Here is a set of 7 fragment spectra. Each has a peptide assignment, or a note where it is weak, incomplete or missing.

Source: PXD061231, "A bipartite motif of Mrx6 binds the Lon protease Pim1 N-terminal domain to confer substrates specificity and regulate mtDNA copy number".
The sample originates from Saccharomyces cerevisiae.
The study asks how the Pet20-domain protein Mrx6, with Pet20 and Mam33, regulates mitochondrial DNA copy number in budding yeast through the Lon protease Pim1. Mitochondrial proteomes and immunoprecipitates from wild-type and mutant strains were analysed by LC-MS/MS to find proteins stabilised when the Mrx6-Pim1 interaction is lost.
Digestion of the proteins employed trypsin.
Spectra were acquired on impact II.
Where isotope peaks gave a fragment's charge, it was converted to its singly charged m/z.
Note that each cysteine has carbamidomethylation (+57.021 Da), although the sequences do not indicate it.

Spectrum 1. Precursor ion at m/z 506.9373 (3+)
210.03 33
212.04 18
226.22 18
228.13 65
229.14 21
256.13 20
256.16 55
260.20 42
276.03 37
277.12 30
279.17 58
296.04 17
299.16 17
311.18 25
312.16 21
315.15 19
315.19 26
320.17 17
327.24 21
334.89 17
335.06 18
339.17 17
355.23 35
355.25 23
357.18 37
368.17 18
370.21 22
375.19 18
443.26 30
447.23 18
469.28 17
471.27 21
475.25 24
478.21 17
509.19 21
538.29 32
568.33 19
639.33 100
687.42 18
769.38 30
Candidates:
1) VDLLEFAYNHGIK (very likely)
Cleavages seen: 3 of 12
Matched peaks: y2 at 260.20; y8 2+ at 475.25; y5 at 568.33

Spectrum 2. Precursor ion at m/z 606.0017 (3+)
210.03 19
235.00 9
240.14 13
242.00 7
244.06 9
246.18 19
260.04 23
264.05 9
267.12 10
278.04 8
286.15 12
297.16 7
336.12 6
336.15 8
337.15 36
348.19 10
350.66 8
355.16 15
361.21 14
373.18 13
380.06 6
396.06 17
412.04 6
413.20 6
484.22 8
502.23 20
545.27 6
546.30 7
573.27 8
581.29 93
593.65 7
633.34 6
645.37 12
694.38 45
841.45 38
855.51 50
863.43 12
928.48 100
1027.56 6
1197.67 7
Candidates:
1) LRFQEMGVPIVSNIGR (toss-up)
Matched peaks: y5 at 546.30; y6 at 645.37; y8 at 855.51

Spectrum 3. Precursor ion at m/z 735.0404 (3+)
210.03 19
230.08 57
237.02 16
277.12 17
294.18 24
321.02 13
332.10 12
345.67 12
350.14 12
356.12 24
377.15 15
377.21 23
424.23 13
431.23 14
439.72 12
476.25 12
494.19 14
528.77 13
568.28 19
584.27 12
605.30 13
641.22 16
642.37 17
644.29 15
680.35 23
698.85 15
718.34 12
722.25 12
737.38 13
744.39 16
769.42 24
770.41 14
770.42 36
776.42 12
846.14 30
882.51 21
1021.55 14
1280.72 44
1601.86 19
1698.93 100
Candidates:
1) DNFEPLKQDSFLQFLSFK (very likely)
Cleavages seen: 7 of 17
Matched peaks: b2 at 230.08; y2 at 294.18; b3 at 377.15; internal SFLQ at 476.25; y11 2+ at 680.35; y12 2+ at 744.39; y6 at 769.42; y7 at 882.51

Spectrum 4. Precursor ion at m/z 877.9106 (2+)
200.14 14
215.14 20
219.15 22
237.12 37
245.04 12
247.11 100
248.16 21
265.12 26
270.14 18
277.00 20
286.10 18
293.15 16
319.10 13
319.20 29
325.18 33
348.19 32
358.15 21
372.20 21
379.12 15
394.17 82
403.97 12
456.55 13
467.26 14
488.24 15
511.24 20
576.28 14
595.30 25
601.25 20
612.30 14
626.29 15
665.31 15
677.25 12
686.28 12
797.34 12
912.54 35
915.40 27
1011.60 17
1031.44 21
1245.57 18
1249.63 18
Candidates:
1) YTFVTIDGTMCFATK (very likely)
Cleavages seen: 5 of 14
Matched peaks: a2 at 237.12; b2-H2O at 247.11; y2 at 248.16; y3 at 319.20; internal TFV at 348.19; b3-H2O at 394.17; b5 at 612.30; y5 at 626.29; y8 at 915.40

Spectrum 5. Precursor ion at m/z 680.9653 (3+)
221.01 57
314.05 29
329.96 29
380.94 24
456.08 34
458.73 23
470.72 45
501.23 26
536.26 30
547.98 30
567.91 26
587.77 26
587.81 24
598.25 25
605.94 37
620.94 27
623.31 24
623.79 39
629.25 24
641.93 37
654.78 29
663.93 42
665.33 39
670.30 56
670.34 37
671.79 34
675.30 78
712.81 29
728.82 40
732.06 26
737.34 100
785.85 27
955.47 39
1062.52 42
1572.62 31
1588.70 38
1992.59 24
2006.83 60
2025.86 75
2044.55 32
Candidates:
1) (pyro)-QNNNNNNANSGTSPHAEFK (toss-up)
Matched peaks: y8 2+ at 458.73; y11 2+ at 587.77; y17 3+ at 605.94; y12 2+ at 623.31; y13-NH3 2+ at 671.79; precursor-NH3 3+ at 675.30; y14-NH3 2+ at 728.82; y14 2+ at 737.34; y15-NH3 2+ at 785.85; y9-H2O at 955.47

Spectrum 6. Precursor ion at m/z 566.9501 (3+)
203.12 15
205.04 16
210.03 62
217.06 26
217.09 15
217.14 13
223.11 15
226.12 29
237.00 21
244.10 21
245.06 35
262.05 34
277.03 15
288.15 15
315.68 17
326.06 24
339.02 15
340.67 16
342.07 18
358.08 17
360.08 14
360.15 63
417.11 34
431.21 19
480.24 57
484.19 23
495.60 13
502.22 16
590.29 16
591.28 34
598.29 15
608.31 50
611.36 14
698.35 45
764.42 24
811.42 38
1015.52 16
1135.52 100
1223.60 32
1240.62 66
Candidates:
1) SASGGVPQGFITSFESK (very likely)
Cleavages seen: 5 of 16
Matched peaks: y6-H2O 2+ at 340.67; b5 at 360.15; y6 at 698.35; y7 at 811.42; y9 at 1015.52; y11-NH3 at 1223.60; y11 at 1240.62

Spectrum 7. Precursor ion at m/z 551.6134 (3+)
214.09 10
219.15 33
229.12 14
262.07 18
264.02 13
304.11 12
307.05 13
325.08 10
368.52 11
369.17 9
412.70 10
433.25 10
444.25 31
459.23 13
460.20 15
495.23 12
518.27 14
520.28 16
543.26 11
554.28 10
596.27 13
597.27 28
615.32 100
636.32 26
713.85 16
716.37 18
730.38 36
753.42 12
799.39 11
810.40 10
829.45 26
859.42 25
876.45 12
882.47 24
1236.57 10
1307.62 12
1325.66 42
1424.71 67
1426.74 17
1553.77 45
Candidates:
1) VEVTEHELTPSQQR (near certain)
Cleavages seen: 7 of 13
Matched peaks: b2 at 229.12; b7 2+ at 412.70; y4 at 518.27; y5 at 615.32; y6 at 716.37; y7 at 829.45; y11-H2O at 1307.62; y11 at 1325.66; y12 at 1424.71; y13 at 1553.77